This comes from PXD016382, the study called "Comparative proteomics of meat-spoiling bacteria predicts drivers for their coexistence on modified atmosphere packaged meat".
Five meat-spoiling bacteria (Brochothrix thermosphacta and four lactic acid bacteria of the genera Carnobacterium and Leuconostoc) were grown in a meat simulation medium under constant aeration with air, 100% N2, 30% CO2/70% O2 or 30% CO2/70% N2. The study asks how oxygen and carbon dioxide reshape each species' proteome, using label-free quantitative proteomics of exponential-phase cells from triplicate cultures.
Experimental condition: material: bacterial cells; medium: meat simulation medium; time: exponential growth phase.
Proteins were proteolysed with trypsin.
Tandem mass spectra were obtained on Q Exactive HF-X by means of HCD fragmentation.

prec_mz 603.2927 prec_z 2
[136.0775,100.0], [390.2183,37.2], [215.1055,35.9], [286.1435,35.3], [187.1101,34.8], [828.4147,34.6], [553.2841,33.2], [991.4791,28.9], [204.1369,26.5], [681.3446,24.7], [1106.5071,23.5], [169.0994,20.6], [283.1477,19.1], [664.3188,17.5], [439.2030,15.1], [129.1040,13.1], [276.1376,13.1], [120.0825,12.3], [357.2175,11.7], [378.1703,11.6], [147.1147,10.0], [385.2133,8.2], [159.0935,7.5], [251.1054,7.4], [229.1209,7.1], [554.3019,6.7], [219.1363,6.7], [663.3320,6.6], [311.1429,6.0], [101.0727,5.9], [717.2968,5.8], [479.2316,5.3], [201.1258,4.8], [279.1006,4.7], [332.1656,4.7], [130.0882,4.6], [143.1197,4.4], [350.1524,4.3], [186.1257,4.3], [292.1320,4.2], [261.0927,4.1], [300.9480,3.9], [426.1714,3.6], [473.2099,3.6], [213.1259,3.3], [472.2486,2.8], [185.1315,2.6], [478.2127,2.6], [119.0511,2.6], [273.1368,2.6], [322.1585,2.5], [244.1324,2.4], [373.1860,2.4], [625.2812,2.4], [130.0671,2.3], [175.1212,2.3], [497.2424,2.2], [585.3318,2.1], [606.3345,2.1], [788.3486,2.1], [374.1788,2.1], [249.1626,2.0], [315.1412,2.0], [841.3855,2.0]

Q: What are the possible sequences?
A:
#1 VDYFQYWGK | 0.99

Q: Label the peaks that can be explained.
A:
147.1147 y1
204.1369 y2
390.2183 y3
553.2841 y4
681.3446 y5
828.4147 y6
991.4791 y7
1106.5071 y8
215.1055 b2
378.1703 b3
129.1040 y1-H2O
130.0882 y1-NH3
186.1257 y2-H2O
664.3188 y5-NH3
187.1101 a2
251.1054 internal DY-CO
276.1376 internal FQ
279.1006 internal DY
283.1477 internal YF-CO
292.1320 internal QY
311.1429 internal YF
322.1585 internal YW-CO
350.1524 internal YW
426.1714 internal DYF
439.2030 internal YFQ
478.2127 internal QYW
625.2812 internal FQYW
101.0727 imm. Q
120.0825 imm. F
136.0775 imm. Y
159.0935 imm. W

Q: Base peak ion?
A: The ion imm. Y accounts for m/z 136.0775: the immonium ion of tyrosine.

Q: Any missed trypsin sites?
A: Missed cleavages: none.

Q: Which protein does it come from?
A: Class I SAM-dependent RNA methyltransferase (KII88_07510, A0AB35G0R3, Leuconostoc gelidum), residues 366 to 374; the same sequence is also encoded elsewhere (other genes: 1).

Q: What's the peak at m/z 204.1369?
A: The ion at m/z 204.1369 is y2, corresponding to the last 2 residues (GK), charge 1+.